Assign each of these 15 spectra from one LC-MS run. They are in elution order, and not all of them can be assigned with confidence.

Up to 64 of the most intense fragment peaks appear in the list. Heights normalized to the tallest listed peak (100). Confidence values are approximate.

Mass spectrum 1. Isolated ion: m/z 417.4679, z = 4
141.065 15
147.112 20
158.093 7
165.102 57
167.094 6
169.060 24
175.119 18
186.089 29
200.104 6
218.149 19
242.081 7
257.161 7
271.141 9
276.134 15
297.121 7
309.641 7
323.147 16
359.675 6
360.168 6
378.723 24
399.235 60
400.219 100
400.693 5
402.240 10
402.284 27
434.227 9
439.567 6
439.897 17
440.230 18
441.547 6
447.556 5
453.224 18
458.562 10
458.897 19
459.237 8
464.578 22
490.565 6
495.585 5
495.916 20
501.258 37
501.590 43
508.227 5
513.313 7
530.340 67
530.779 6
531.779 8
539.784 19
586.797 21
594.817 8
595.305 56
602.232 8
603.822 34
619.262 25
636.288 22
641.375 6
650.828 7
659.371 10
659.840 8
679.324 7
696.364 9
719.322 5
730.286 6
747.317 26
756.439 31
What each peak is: 147.112 -> y1; 402.284 -> y3; 530.340 -> y4; 756.439 -> y6; 378.723 -> y6^2; 539.784 -> y8^2; 603.822 -> y9^2; 696.364 -> y11^2; 464.578 -> y11^3; 276.134 -> b2; 513.313 -> y4-NH3; 257.161 -> y4-NH3^2; 641.375 -> y5-H2O; 530.779 -> y8-H2O^2; 594.817 -> y9-H2O^2; 595.305 -> y9-NH3^2; 508.227 -> internal GQQH[Carbamidomethyl]
Top hit: FQGQQH[Carbamidomethyl]QPEQVRK 0.70 or other 0.30

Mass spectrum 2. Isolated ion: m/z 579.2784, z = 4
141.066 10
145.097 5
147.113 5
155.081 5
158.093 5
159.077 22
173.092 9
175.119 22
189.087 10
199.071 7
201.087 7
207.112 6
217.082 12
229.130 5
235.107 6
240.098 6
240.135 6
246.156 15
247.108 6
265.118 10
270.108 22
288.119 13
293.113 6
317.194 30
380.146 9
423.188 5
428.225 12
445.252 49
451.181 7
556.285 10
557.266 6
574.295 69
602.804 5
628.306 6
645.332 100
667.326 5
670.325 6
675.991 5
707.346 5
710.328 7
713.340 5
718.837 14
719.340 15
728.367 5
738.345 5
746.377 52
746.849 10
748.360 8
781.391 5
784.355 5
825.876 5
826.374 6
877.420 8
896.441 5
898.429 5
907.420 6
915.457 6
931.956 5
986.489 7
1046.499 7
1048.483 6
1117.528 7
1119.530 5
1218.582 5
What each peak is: 175.119 -> y1; 246.156 -> y2; 317.194 -> y3; 445.252 -> y4; 574.295 -> y5; 645.332 -> y6; 746.377 -> y7; 877.420 -> y8; 1048.483 -> y10; 1119.530 -> y11; 781.391 -> y15^2; 896.441 -> y17^2; 931.956 -> y18^2; 675.991 -> y19^3; 159.077 -> b2; 288.119 -> b3; 451.181 -> b4; 718.837 -> b14^2; 784.355 -> b15^2; 158.093 -> y1-NH3; 229.130 -> y2-NH3; 428.225 -> y4-NH3; 556.285 -> y5-H2O; 557.266 -> y5-NH3; 628.306 -> y6-NH3; 728.367 -> y7-H2O; 141.066 -> b2-H2O; 270.108 -> b3-H2O; 710.328 -> b14-NH3^2; 825.876 -> b16-H2O^2; 826.374 -> b16-NH3^2; 423.188 -> a4; 145.097 -> internal AT-CO; 155.081 -> internal AT-H2O; 173.092 -> internal AT; 189.087 -> internal SE-CO; 199.071 -> internal SE-H2O; 201.087 -> internal EA; 207.112 -> internal YA-CO; 217.082 -> internal SE; 235.107 -> internal YA; 265.118 -> internal EY-CO; 293.113 -> internal EY; 380.146 -> internal SEY; 719.340 -> b14^2 iso1
Top hit: ASEYATEKGKEAGNMTAEQAAR selected as M+1 0.99

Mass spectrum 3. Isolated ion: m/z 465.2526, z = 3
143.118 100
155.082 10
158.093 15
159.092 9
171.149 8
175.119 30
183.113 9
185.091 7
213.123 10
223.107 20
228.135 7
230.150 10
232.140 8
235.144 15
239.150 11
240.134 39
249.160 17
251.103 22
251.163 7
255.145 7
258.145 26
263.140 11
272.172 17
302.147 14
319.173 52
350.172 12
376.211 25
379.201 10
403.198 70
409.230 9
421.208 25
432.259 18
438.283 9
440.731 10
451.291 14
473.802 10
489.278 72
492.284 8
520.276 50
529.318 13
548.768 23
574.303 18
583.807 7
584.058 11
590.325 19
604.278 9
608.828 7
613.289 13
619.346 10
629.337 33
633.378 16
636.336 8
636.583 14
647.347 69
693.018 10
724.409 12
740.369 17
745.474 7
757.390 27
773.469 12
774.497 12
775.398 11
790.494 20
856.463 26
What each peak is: 175.119 -> y1; 232.140 -> y2; 319.173 -> y3; 432.259 -> y4; 489.278 -> y5; 590.325 -> y6; 647.347 -> y7; 775.398 -> y8; 258.145 -> b2; 421.208 -> b3; 520.276 -> b4; 619.346 -> b5; 158.093 -> y1-NH3; 302.147 -> y3-NH3; 629.337 -> y7-H2O; 757.390 -> y8-H2O; 379.201 -> y8-H2O^2; 856.463 -> y9-H2O; 240.134 -> b2-H2O; 403.198 -> b3-H2O; 143.118 -> a1; 230.150 -> a2; 492.284 -> a4; 223.107 -> internal SY-CO; 228.135 -> internal VQ; 235.144 -> internal YV-CO; 251.103 -> internal SY; 263.140 -> internal YV; 350.172 -> internal SYV
Top hit: [Carbamidomethyl]-ISYVVQGTGISGR 0.75 or other 0.25

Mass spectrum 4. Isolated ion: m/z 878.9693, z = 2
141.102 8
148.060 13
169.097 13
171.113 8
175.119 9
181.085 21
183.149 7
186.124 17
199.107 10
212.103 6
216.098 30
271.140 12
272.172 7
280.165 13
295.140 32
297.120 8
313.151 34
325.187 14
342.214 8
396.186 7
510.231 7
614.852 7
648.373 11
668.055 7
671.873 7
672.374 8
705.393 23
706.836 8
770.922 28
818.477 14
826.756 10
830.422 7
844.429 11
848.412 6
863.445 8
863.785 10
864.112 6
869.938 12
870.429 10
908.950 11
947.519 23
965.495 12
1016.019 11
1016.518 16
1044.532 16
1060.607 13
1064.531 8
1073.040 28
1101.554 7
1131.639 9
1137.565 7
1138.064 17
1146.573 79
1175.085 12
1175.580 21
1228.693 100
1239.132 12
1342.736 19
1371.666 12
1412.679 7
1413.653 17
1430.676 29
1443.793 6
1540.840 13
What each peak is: 648.373 -> y5; 705.393 -> y6; 818.477 -> y7; 947.519 -> y8; 1060.607 -> y9; 1131.639 -> y10; 1228.693 -> y11; 614.852 -> y11^2; 1342.736 -> y12; 671.873 -> y12^2; 1443.793 -> y13; 1540.840 -> y14; 770.922 -> y14^2; 216.098 -> b2; 313.151 -> b3; 295.140 -> b3-H2O; 396.186 -> b4-H2O; 510.231 -> b5-H2O; 141.102 -> internal PA-CO; 169.097 -> internal PA; 171.113 -> internal LG; 199.107 -> internal PT; 212.103 -> internal NP; 672.374 -> y12^2 iso1
Top hit: TNPTNPAIELGPEFKK selected as M+1 0.99

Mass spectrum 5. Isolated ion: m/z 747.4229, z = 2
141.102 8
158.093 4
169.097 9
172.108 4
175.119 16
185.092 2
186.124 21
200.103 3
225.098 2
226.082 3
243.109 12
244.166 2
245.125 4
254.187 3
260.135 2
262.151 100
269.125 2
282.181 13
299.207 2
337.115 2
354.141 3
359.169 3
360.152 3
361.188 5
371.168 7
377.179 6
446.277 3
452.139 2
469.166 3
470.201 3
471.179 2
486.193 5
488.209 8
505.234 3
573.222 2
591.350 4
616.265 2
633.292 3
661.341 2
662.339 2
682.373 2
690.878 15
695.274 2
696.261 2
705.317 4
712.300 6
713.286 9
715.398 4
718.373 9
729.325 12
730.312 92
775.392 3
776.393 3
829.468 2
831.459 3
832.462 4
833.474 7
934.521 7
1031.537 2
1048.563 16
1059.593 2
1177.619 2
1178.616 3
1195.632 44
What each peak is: 175.119 -> y1; 591.350 -> y5; 833.474 -> y7; 934.521 -> y8; 1048.563 -> y9; 1195.632 -> y10; 690.878 -> y11^2; 299.207 -> b2; 446.277 -> b3; 158.093 -> y1-NH3; 1031.537 -> y9-NH3; 1177.619 -> y10-H2O; 1178.616 -> y10-NH3; 282.181 -> b2-NH3
Top hit: IK[Carbamidomethyl]FNTLETTLTR 0.90

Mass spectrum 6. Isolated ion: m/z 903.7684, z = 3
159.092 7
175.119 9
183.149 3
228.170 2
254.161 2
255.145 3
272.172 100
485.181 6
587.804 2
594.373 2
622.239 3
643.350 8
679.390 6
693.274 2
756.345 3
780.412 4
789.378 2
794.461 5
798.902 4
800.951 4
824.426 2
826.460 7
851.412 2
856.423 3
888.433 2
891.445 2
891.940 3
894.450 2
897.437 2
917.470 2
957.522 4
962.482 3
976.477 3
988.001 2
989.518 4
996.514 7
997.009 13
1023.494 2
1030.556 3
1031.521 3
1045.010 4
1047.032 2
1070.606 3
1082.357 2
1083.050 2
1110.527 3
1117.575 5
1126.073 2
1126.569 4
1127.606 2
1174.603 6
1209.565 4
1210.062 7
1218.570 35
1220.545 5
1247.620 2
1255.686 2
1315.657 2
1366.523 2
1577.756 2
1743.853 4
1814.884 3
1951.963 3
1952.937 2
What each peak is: 175.119 -> y1; 272.172 -> y2; 756.345 -> y6; 594.373 -> b6; 794.461 -> b8; 957.522 -> b9; 1070.606 -> b10; 1127.606 -> b11; 1255.686 -> b13; 1743.853 -> b17; 1814.884 -> b18; 1951.963 -> b19; 976.477 -> b19^2; 1045.010 -> b20^2; 1110.527 -> b21^2; 1218.570 -> b23^2; 254.161 -> y2-H2O; 255.145 -> y2-NH3; 1209.565 -> b23-H2O^2; 1210.062 -> b23-NH3^2; 897.437 -> p-NH3^3; 485.181 -> internal HMTD
Top hit: RGAPIVAEYLGGAVNC[Carbamidomethyl]DAHHMTDPR selected as M+2 0.99

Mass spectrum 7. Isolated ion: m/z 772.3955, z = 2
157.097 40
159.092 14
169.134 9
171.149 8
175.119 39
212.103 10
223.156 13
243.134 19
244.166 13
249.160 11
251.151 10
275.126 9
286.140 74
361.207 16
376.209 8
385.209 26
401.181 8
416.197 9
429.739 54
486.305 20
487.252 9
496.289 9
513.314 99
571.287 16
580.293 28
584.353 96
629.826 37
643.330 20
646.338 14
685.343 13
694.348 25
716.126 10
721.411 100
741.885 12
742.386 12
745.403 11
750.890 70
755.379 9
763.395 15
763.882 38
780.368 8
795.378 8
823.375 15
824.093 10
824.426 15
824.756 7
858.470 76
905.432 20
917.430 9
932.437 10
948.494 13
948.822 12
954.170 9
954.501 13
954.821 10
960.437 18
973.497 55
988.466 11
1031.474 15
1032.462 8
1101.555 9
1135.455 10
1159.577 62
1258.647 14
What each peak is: 175.119 -> y1; 513.314 -> y4; 584.353 -> y5; 721.411 -> y6; 361.207 -> y6^2; 858.470 -> y7; 429.739 -> y7^2; 973.497 -> y8; 487.252 -> y8^2; 1159.577 -> y9; 580.293 -> y9^2; 1258.647 -> y10; 629.826 -> y10^2; 694.348 -> y11^2; 157.097 -> b1; 286.140 -> b2; 385.209 -> b3; 571.287 -> b4; 823.375 -> b6; 960.437 -> b7; 1031.474 -> b8; 685.343 -> b11^2; 496.289 -> y4-NH3; 795.378 -> a6; 932.437 -> a7; 763.882 -> p-NH3^2; 275.126 -> internal HH; 401.181 -> internal VWD; 159.092 -> Imm-W
Top hit: [Carbamyl]-IEVWDHHAPQLR 0.90

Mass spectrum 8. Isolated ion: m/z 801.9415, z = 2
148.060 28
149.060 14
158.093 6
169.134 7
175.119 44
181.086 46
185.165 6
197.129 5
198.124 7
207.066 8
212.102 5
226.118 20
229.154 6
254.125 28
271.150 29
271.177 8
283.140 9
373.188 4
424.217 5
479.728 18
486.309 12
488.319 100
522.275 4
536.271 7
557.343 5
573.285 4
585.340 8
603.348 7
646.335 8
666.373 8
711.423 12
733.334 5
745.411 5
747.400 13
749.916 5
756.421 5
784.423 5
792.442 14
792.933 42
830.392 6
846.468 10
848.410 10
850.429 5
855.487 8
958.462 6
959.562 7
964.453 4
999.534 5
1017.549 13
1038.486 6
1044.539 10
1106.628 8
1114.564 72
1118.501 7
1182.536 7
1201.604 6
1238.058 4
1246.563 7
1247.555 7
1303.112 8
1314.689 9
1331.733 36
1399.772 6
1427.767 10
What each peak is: 175.119 -> y1; 488.319 -> y4; 603.348 -> y5; 747.400 -> y7; 846.468 -> y8; 959.562 -> y9; 1106.628 -> y10; 1331.733 -> y12; 666.373 -> y12^2; 271.150 -> b2; 756.421 -> b6; 855.487 -> b7; 999.534 -> b9; 1114.564 -> b10; 1201.604 -> b11; 1314.689 -> b12; 1427.767 -> b13; 158.093 -> y1-NH3; 271.177 -> y2-NH3; 585.340 -> y5-H2O; 254.125 -> b2-NH3; 1399.772 -> a13; 792.442 -> p-H2O^2; 792.933 -> p-NH3^2; 198.124 -> internal PQ-CO; 226.118 -> internal PQ; 373.188 -> internal PQF
Top hit: NRPQFLVGSN[Deamidated]SLLR selected as M+1 0.90

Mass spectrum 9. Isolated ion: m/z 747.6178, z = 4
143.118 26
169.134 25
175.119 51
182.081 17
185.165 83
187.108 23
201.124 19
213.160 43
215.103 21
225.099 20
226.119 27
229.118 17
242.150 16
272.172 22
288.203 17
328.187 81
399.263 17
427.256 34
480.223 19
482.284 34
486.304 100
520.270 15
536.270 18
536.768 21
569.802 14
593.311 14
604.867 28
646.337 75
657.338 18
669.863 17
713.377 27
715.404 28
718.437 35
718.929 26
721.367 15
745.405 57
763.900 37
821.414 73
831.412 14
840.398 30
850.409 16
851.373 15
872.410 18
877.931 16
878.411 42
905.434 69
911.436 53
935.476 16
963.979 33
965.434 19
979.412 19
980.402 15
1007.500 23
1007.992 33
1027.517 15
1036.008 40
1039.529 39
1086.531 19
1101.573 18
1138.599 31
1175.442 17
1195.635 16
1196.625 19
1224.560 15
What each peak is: 175.119 -> y1; 288.203 -> y2; 482.284 -> y4; 840.398 -> y7; 911.436 -> y8; 1039.529 -> y9; 520.270 -> y9^2; 1138.599 -> y10; 569.802 -> y10^2; 669.863 -> y12^2; 713.377 -> y13^2; 763.900 -> y14^2; 821.414 -> y15^2; 935.476 -> y17^2; 963.979 -> y18^2; 1007.500 -> y19^2; 1036.008 -> y20^2; 1086.531 -> y21^2; 213.160 -> b2; 328.187 -> b3; 427.256 -> b4; 185.165 -> a2; 399.263 -> a4; 187.108 -> internal DV-CO; 201.124 -> internal TV; 215.103 -> internal DV; 229.118 -> internal LD
Top hit: VLDVIDC[Carbamidomethyl]TGSGDIDTSTVVKANEDGHIR selected as M+1 0.99

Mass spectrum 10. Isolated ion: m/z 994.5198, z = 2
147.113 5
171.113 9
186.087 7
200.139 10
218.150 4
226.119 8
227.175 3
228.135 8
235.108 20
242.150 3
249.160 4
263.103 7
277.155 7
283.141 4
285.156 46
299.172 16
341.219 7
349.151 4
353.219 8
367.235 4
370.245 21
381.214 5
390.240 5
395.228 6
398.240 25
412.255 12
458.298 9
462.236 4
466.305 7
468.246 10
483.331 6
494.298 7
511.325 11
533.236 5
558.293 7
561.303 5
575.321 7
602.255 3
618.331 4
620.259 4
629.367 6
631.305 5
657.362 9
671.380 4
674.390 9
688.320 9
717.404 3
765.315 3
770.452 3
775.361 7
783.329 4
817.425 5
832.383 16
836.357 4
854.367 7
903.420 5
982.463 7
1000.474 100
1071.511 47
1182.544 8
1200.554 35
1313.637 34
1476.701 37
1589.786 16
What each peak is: 147.113 -> y1; 218.150 -> y2; 381.214 -> y3; 468.246 -> y4; 631.305 -> y5; 775.361 -> y7; 832.383 -> y8; 903.420 -> y9; 1000.474 -> y10; 1071.511 -> y11; 1200.554 -> y12; 1313.637 -> y13; 1476.701 -> y14; 1589.786 -> y15; 171.113 -> b2; 285.156 -> b3; 398.240 -> b4; 511.325 -> b5; 674.390 -> b6; 200.139 -> y2-H2O; 982.463 -> y10-H2O; 1182.544 -> y12-H2O; 494.298 -> b5-NH3; 657.362 -> b6-NH3; 770.452 -> b7-NH3; 370.245 -> a4; 483.331 -> a5; 186.087 -> internal AN; 226.119 -> internal PAG; 227.175 -> internal IL; 228.135 -> internal NI; 235.108 -> internal YA; 249.160 -> internal LY-CO; 277.155 -> internal LY; 299.172 -> internal ANI; 341.219 -> internal NIL; 390.240 -> internal ILY; 412.255 -> internal ANIL; 533.236 -> internal PAGSGY
Top hit: VANILYLEAPAGSGYSYAK selected as M+1 0.99

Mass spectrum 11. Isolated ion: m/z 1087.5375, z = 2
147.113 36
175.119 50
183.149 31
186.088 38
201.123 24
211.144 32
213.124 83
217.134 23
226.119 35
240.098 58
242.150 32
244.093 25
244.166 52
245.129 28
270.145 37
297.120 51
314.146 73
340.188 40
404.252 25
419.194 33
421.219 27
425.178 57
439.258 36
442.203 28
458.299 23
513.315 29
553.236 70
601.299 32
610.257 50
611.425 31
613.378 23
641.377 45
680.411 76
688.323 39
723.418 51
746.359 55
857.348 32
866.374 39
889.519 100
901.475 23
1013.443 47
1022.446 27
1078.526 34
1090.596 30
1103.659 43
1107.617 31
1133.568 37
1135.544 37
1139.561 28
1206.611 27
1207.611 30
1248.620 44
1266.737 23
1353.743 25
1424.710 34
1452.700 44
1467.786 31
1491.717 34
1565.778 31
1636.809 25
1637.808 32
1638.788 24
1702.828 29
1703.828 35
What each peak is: 147.113 -> y1; 404.252 -> y4; 1022.446 -> b9; 1135.544 -> b10; 1248.620 -> b11; 1491.717 -> b13; 746.359 -> b13^2; 1638.788 -> b14; 1078.526 -> p-NH3^2
Top hit: RATGQEYSELLNEFMSAVK selected as M+1 0.85 or other 0.15

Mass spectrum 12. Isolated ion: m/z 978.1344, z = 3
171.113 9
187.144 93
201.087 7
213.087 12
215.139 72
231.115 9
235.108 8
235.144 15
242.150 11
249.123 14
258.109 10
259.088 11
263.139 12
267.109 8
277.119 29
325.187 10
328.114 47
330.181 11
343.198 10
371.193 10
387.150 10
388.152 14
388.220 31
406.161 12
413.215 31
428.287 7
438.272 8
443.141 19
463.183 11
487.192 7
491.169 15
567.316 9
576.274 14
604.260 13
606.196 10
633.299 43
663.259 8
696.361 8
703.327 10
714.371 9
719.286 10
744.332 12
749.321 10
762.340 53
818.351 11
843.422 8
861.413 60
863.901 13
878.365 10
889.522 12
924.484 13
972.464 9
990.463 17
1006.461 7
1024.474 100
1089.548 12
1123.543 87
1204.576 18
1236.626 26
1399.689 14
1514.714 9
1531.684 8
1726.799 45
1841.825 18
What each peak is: 413.215 -> y3; 576.274 -> y4; 633.299 -> y5; 762.340 -> y6; 861.413 -> y7; 1024.474 -> y8; 1123.543 -> y9; 1236.626 -> y10; 1399.689 -> y11; 1514.714 -> y12; 1726.799 -> y14; 863.901 -> y14^2; 1841.825 -> y15; 215.139 -> b2; 714.371 -> b7; 1089.548 -> b10; 1204.576 -> b11; 1531.684 -> b14; 744.332 -> y6-H2O; 1006.461 -> y8-H2O; 438.272 -> b5-H2O; 567.316 -> b6-H2O; 696.361 -> b7-H2O; 843.422 -> b8-H2O; 972.464 -> b9-H2O; 187.144 -> a2; 171.113 -> internal LG; 201.087 -> internal AE; 213.087 -> internal DP; 235.144 -> internal VY-CO; 242.150 -> internal LGA; 249.123 -> internal EF-CO; 258.109 -> internal GAE; 263.139 -> internal VY; 267.109 -> internal HE; 277.119 -> internal EF; 328.114 -> internal DPD; 371.193 -> internal LGAE; 387.150 -> internal GAEE; 388.152 -> internal EEF-H2O; 406.161 -> internal EEF; 443.141 -> internal DPDD; 487.192 -> internal EGYH; 604.260 -> internal PDDYI; 703.327 -> internal PDDYIV
Top hit: TLLGAEEFEVDPDDYIVYVEGYHEK selected as M+2 0.99

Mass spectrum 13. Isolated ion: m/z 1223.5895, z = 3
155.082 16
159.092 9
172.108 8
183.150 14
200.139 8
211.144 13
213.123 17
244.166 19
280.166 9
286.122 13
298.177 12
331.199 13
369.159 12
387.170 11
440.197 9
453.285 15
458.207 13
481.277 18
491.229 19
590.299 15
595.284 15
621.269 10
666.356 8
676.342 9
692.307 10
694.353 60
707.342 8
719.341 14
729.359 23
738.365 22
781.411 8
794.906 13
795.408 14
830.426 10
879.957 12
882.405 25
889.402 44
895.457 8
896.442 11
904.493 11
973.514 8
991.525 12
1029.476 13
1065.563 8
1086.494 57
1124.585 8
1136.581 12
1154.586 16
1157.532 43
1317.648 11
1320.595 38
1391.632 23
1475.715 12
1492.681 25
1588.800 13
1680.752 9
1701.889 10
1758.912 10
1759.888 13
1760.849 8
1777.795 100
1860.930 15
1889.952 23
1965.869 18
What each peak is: 244.166 -> y2; 331.199 -> y3; 491.229 -> y4; 590.299 -> y5; 719.341 -> y6; 882.405 -> y7; 1029.476 -> y8; 1086.494 -> y9; 1157.532 -> y10; 1320.595 -> y11; 1391.632 -> y12; 1492.681 -> y13; 1680.752 -> y15; 1777.795 -> y16; 889.402 -> y16^2; 1965.869 -> y18; 595.284 -> b5; 694.353 -> b6; 904.493 -> b8; 991.525 -> b9; 1154.586 -> b10; 1317.648 -> b11; 1475.715 -> b13; 738.365 -> b13^2; 1588.800 -> b14; 794.906 -> b14^2; 1701.889 -> b15; 1758.912 -> b16; 879.957 -> b16^2; 1889.952 -> b17; 676.342 -> b6-H2O; 973.514 -> b9-H2O; 1136.581 -> b10-H2O; 729.359 -> b13-H2O^2; 666.356 -> a6; 155.082 -> internal PG; 183.150 -> internal PL-CO; 211.144 -> internal PL; 280.166 -> internal PLS-H2O; 286.122 -> internal GMP; 298.177 -> internal PLS; 387.170 -> internal PGMT; 458.207 -> internal PGMTA; 621.269 -> internal PGMTAY; 795.408 -> b14^2 iso1
Top hit: IQHTDVPLSYYTGLLGMPGMTAYAGFYEVC[Carbamidomethyl]SPK selected as M+2 0.99

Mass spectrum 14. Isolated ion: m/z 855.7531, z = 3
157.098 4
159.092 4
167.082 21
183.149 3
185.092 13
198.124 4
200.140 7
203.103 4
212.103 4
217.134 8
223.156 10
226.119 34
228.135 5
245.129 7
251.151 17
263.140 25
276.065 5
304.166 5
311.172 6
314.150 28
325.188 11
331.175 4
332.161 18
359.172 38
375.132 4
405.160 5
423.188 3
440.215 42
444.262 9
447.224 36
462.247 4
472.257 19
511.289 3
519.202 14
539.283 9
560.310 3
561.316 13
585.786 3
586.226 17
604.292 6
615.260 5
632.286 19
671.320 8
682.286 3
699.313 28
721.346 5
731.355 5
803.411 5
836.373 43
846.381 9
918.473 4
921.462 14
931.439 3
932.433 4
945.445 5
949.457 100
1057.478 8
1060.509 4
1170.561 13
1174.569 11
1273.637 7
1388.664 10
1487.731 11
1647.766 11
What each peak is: 263.140 -> y2; 447.224 -> y4; 560.310 -> y5; 918.473 -> y8; 251.151 -> b2; 462.247 -> b4; 561.316 -> b5; 721.346 -> b6; 836.373 -> b7; 949.457 -> b8; 1174.569 -> b10; 1273.637 -> b11; 1388.664 -> b12; 1487.731 -> b13; 1647.766 -> b14; 245.129 -> y2-H2O; 332.161 -> y3-H2O; 803.411 -> y7-H2O; 931.439 -> b8-H2O; 932.433 -> b8-NH3; 223.156 -> a2; 921.462 -> a8; 157.098 -> internal PS-CO; 167.082 -> internal PS-H2O; 185.092 -> internal PS; 198.124 -> internal PQ-CO; 200.140 -> internal QV-CO; 212.103 -> internal PN; 226.119 -> internal PQ; 228.135 -> internal QV; 276.065 -> internal C[Carbamidomethyl]D; 311.172 -> internal PNV; 325.188 -> internal LPN; 359.172 -> internal PFN; 375.132 -> internal VC[Carbamidomethyl]D; 405.160 -> internal C[Carbamidomethyl]PF; 440.215 -> internal PQVD; 472.257 -> internal PFNI; 519.202 -> internal C[Carbamidomethyl]PFN; 539.283 -> internal PQVDV; 586.226 -> internal PNVC[Carbamidomethyl]D; 699.313 -> internal PNVC[Carbamidomethyl]DI
Top hit: HLPNVC[Carbamidomethyl]DIPQVDVC[Carbamidomethyl]PFNIPSFP 0.99

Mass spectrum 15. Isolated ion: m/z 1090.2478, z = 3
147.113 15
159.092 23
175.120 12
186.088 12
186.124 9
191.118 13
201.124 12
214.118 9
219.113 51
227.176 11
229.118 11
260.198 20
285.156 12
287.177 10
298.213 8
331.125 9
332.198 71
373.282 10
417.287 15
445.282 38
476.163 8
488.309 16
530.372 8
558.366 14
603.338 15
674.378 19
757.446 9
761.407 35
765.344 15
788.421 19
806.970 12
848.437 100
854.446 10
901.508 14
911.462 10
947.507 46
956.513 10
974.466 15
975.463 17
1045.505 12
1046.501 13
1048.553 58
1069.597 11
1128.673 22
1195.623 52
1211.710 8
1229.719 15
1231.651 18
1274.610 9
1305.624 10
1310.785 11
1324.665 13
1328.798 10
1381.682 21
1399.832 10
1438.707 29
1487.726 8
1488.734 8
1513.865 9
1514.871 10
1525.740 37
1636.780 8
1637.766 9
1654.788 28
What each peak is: 147.113 -> y1; 260.198 -> y2; 373.282 -> y3; 488.309 -> y4; 603.338 -> y5; 674.378 -> y6; 761.407 -> y7; 848.437 -> y8; 947.507 -> y9; 1048.553 -> y10; 1195.623 -> y11; 1324.665 -> y12; 1381.682 -> y13; 1438.707 -> y14; 1525.740 -> y15; 1654.788 -> y16; 219.113 -> b2; 332.198 -> b3; 445.282 -> b4; 558.366 -> b5; 788.421 -> b7; 901.508 -> b8; 1128.673 -> b10; 1229.719 -> b11; 1399.832 -> b13; 1513.865 -> b14; 806.970 -> b15^2; 1636.780 -> y16-H2O; 1637.766 -> y16-NH3; 1211.710 -> b11-H2O; 1310.785 -> b12-H2O; 191.118 -> a2; 417.287 -> a4; 530.372 -> a5; 186.088 -> internal AN; 186.124 -> internal NV-CO; 201.124 -> internal VT; 214.118 -> internal NV; 227.176 -> internal LL; 229.118 -> internal LD; 285.156 -> internal VAN; 298.213 -> internal ALL; 331.125 -> internal ESGG; 1514.871 -> b14 iso1
Top hit: FALLLDDLKVTVANVESGGEFTVSSADDILK selected as M+2 0.99

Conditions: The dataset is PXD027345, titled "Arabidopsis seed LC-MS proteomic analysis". The sample under study is from Arabidopsis thaliana. Conditions of this sample: strain: Columbia-0; material: germinating seeds; genotype: wild type; extract: total protein, chloroform/methanol precipitation, tryptic digest. The sample was digested using trypsin. Which instrument and fragmentation? Q Exactive HF and HCD.